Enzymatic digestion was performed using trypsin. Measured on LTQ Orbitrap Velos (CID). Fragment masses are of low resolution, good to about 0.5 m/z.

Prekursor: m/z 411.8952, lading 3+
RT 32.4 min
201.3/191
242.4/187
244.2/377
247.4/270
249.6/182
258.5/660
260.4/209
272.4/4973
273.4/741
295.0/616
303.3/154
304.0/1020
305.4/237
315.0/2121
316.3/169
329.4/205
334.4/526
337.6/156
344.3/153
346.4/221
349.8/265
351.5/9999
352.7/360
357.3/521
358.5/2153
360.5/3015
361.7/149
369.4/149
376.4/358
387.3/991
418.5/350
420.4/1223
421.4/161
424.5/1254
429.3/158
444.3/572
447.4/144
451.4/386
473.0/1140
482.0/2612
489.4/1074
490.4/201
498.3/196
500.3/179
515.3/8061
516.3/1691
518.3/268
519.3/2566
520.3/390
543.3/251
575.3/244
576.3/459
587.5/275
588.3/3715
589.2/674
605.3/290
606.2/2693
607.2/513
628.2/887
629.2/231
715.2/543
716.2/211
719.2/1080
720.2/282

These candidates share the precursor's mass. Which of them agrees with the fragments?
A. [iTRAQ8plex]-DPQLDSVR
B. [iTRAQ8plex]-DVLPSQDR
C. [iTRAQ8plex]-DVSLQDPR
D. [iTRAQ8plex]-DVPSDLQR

It is C, [iTRAQ8plex]-DVSLQDPR. Matched ions (b and y): 4 for A, 5 for B, 12 for C and 5 for D.

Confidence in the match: 99%
Fragment assignments: y2 272.4, y3 387.3, y4 515.3, y5 628.2, y5 2+ 315.0, y6 2+ 358.5, b1 420.4, b2 519.3, b3 606.2, b4 719.2, b4 2+ 360.5, b5 2+ 424.5, b6 2+ 482.0, b3-H2O 588.3, b4-H2O 2+ 351.5, b6-H2O 2+ 473.0, b1 isotope 421.4, y4 isotope 516.3, b2 isotope 520.3, b3-H2O isotope 589.2, b3 isotope 607.2, y5 isotope 629.2, b4 isotope 720.2